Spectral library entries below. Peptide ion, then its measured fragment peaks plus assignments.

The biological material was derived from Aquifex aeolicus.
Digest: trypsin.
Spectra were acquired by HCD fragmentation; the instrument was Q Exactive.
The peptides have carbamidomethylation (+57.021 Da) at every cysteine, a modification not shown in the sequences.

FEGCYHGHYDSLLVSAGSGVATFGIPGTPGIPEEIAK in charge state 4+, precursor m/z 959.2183
- 155.082 | 158 <PG internal>
- 228.134 | 40 <GVA internal>
- 256.129 | 228 <PGT internal>
- 268.165 | 37 <GIP internal>
- 306.146 | 51 <a3>
- 469.229 | 40 <IPEE internal>
- 477.270 | 109 <y9++>
- 518.788 | 99 <y10-H2O++>
- 523.288 | 73 <PGTPGI internal>
- 556.273 | 36
- 595.825 | 91 <y12-H2O++>
- 604.829 | 285 <y12++>
- 677.239 | 39
- 677.752 | 36
- 686.372 | 448 <y6>
- 719.796 | 47
- 724.786 | 68 <b12-H2O++>
- 733.793 | 120 <b12++>
- 790.331 | 212 <b13++>
- 835.393 | 41
- 839.868 | 159 <b14++>
- 856.476 | 48 <y8>
- 874.376 | 71 <b15-H2O++>
- 883.381 | 75 <b15++>
- 909.898 | 80 <b16-H2O++>
- 917.475 | 77
- 918.899 | 42 <b16++>
- 947.414 | 64 <b17++>
- 948.450 | 37
- 953.530 | 567 <y9>
- 990.933 | 45 <b18++>
- 991.510 | 47
- 1010.438 | 86 <b19-H2O++>
- 1010.942 | 135 <b19-H2O++ isotope>
- 1019.438 | 123 <b19++>
- 1046.515 | 87
- 1047.533 | 43
- 1054.579 | 43 <y10>
- 1054.984 | 42
- 1055.464 | 53
- 1068.974 | 118 <b20++>
- 1104.496 | 120 <b21++>
- 1111.596 | 83 <y11>
- 1146.019 | 92 <b22-H2O++>
- 1155.018 | 61 <b22++>
- 1157.605 | 105
- 1190.650 | 87 <y12-H2O>
- 1208.652 | 999 <y12>
- 1216.626 | 116
- 1219.550 | 37 <b23-H2O++>
- 1248.558 | 82
- 1257.073 | 195 <b24++>
- 1259.039 | 47
- 1266.442 | 39
- 1313.613 | 48 <b25++>
- 1314.103 | 85 <b25++ isotope>
- 1320.664 | 49
- 1321.692 | 42
- 1363.690 | 113
- 1378.761 | 40 <y14>
- 1466.574 | 50 <b12>
- 1579.656 | 74 <b13>
- 1678.734 | 157 <b14>
- 1680.716 | 68
Confidence: confident, 99%